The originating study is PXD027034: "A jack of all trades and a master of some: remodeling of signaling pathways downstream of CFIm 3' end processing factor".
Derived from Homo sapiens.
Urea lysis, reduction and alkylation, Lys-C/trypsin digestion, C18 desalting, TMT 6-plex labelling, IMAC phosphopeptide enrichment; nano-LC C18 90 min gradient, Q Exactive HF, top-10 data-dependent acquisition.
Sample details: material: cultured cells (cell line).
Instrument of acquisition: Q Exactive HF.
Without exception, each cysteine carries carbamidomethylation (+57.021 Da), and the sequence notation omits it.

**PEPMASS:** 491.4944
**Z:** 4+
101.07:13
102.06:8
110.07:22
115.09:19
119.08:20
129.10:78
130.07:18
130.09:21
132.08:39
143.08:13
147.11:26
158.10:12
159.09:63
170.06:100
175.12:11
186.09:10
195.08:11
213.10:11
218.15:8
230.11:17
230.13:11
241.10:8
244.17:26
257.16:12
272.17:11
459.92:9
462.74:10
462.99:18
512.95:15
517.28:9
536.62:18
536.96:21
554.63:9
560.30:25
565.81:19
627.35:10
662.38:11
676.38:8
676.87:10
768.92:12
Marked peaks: no assignments
Sequence: unidentified
Neutral mass: 1961.948 Da